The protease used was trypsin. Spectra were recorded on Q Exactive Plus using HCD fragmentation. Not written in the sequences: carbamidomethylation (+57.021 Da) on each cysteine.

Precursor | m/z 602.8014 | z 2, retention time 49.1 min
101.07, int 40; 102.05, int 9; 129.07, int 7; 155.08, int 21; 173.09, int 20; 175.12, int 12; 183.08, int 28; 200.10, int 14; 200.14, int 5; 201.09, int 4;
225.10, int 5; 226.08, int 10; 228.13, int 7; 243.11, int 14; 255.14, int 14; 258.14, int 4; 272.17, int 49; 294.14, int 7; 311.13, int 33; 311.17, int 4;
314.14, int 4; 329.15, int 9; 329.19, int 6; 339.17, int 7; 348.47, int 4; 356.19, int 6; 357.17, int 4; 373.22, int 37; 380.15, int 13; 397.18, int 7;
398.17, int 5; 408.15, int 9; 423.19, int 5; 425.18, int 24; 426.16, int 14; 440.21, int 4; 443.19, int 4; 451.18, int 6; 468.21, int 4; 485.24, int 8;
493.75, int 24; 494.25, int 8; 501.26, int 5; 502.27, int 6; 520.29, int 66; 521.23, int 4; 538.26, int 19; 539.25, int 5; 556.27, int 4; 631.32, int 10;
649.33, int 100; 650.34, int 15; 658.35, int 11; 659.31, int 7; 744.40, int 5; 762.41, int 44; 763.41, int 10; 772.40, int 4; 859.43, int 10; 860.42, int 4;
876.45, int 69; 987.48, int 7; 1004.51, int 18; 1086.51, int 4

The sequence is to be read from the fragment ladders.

The neutral mass calculated from the precursor m/z 602.8014 and charge 2+ is 1203.588 Da.

Start at 19.018 (water plus a proton) and follow the y series from the C-terminus:
y1 175.12: +156.10 = R
y2 272.17: +97.05 = P
y3 373.22: +101.05 = T
y4 520.29: +147.07 = F
y5 649.33: +129.04 = E
y6 762.41: +113.08 = L/I
y7 876.45: +114.04 = N
y8 1004.51: +128.06 = Q
Last y ion to MH+: 200.09 = a mass that would fit A + E

b series, read from the N-terminus, starting from a proton (1.007):
b2 201.09: +200.08 = a mass that would fit A + E
b3 329.15: +128.06 = Q
b4 443.19: +114.04 = N
b5 556.27: +113.08 = L/I

Partial sequence: <gap 200.08>QNLEFTPR. Each L may be isoleucine.

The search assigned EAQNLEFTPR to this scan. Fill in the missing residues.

EA accounts for the 200.08 gap (calc. 200.080).
Peptide mass: 1203.588 Da (calculated).

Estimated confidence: confident
Ions assigned: 649.33 -> y5; 876.45 -> y7; 520.29 -> y4; 272.17 -> y2; 762.41 -> y6; 101.07 -> immonium Q; 373.22 -> y3; 311.13 -> b3-H2O; 183.08 -> b2-H2O; 425.18 -> b4-H2O; 493.75 -> y8-H2O 2+; 173.09 -> a2; 538.26 -> b5-H2O; 1004.51 -> y8; 200.10 -> int. AQ; 243.11 -> int. QN; 426.16 -> b4-NH3; 255.14 -> y2-NH3; 175.12 -> y1; 631.32 -> y5-H2O; 859.43 -> y7-NH3; 102.05 -> a1; 329.15 -> b3; 494.25 -> y8-NH3 2+; 228.13 -> int. NL; 339.17 -> int. NLE-H2O; 987.48 -> y8-NH3; 356.19 -> y3-NH3; 502.27 -> y4-H2O; 744.40 -> y6-H2O; 200.14 -> int. NL-CO; 201.09 -> b2; 357.17 -> int. NLE; 556.27 -> b5; 314.14 -> int. AQN; 443.19 -> b4